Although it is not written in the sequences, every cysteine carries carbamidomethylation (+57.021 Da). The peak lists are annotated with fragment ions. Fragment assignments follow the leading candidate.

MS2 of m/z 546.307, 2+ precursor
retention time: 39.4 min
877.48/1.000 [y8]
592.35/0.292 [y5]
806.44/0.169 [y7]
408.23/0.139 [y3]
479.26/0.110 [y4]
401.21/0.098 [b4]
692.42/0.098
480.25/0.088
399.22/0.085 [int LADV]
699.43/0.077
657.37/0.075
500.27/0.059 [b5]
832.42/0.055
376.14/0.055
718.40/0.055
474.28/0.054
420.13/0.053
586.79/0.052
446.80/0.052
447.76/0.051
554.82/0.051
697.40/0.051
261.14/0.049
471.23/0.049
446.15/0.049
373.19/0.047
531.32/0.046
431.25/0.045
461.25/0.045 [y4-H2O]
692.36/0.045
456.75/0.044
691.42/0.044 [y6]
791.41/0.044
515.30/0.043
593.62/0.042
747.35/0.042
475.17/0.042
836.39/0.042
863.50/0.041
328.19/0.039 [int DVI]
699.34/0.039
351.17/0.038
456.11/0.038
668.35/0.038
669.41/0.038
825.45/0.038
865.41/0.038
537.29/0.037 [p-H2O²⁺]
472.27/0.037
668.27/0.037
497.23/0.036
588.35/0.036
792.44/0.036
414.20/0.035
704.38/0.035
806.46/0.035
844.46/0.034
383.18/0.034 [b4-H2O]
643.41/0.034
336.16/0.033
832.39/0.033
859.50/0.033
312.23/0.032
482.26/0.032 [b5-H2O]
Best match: TLADVIAFNK
Estimated confidence: very strong, 99%
PTMs: none
Chemical formula: C50H82N12O15
Matched intensity: 49%
Cleavages seen: 6 of 9
From protein: Enantioselective peptide amidase (CCNA_02558, A0A0H3C9E2)
Protein positions: 377-386
Precursor neutral mass: 1090.599 Da
Order not fixed by the main ion series: T1-L2, F8-K10

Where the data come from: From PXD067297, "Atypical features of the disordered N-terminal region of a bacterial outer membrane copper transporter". The sample comes from Caulobacter vibrioides NA1000. Experimental condition: strain: NA1000; medium: PYE. Proteins were cut into peptides with trypsin. The experiment used timsTOF Pro as its mass spectrometer.